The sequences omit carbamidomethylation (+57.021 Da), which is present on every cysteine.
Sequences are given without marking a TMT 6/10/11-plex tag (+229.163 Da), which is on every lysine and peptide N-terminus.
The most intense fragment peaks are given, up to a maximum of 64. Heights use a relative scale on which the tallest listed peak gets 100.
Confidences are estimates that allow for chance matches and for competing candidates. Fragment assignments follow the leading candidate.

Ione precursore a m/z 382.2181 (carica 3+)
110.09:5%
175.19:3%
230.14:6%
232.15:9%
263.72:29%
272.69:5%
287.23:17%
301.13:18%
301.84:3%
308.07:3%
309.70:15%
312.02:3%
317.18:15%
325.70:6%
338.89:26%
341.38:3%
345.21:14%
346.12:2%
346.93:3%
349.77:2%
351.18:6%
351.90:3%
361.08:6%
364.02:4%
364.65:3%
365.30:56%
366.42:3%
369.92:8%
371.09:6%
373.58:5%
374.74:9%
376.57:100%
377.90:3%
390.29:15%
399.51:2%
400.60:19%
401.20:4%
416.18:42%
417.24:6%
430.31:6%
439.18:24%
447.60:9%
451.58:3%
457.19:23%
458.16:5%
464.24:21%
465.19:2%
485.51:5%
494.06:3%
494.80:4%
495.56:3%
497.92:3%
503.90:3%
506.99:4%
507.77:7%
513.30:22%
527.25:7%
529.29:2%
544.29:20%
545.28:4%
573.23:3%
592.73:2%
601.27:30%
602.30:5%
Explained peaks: 110.09 = imm(H); 232.15 = y(2); 272.69 = y(5)^2; 301.13 = b(1) or b(3)^2; 345.21 = y(3); 365.30 = b(4)^2; 376.57 = precursor-H2O^3; 400.60 = b(5)^2; 416.18 = y(4); 417.24 = y(4)+i; 457.19 = b(6)^2; 464.24 = b(2); 465.19 = b(2)+i; 544.29 = y(5); 545.28 = y(5)+i; 601.27 = b(3); 602.30 = b(3)+i
Top hit: AYHQALGR (confidence 99%)
Elemental formula: C48[13C]4H82N15[15N]O13 | Calculated monoisotopic mass: 1143.6352 Da | Error: -2.4 ppm | Bonds covered: 5 of 7 | Neutral mass: 1143.632 Da

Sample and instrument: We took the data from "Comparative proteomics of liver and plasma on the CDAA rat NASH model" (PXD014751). Material from Rattus norvegicus was analysed. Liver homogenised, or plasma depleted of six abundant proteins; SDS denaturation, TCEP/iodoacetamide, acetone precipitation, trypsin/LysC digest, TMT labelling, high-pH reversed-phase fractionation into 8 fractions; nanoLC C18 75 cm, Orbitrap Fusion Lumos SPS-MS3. Sample conditions: strain: Han Wistar (RjHan:WI); time: 12 weeks on diet; diet: CDAA and CSAA animals mixed in one TMT plex. Digestion: trypsin. MS/MS on Orbitrap Fusion Lumos, fragmentation by CID. Fragment m/z values are accurate only to about 0.5.